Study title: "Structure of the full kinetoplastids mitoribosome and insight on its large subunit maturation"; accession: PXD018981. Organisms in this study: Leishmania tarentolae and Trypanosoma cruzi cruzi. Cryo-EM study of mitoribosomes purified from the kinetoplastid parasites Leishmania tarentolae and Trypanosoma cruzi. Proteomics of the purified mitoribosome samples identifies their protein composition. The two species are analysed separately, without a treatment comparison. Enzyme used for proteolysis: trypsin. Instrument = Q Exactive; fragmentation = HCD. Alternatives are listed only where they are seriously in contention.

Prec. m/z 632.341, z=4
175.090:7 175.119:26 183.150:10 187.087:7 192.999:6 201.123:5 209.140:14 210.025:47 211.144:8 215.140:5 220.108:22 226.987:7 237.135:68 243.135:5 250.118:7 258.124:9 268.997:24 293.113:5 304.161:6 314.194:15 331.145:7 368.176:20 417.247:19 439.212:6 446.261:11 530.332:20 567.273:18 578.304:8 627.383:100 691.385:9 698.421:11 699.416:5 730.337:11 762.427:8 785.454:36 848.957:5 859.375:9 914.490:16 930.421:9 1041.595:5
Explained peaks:
y1 +R 175.119
y2 +E 304.161
y3 +I 417.247
y4 +L 530.332
y5 +P 627.383
y5^2 314.194
y6 +A 698.421
y7 +S 785.454
y8 +E 914.490
b2 +VH 237.135
b3 +M 368.176
b4 +A 439.212
b4^2 220.108
b5 +Q 567.273
b6 +Y 730.337
b7 +E 859.375
b8 +A 930.421
a2 209.140
int. PL-CO 183.150
int. PL 211.144
int. EL-CO 215.140
int. EL 243.135
int. YE 293.113
int. MAQ 331.145
Potential peptides: {"VHMAQYEALKAKELESAPLIER": "very high"}
Modifications: none; Molecular formula: C112H184N30O34S; Theoretical neutral mass: 2525.3312 Da; Intensity explained: 73%; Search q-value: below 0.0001; From protein: Ribosomal protein L11, putative (LtaPh_2722900, A0A640KJI4); Position in protein: 220-241; Organism: Leishmania tarentolae; Neutral mass: 2525.335 Da; Residues the ladder does not order: V1-H2, L9-L14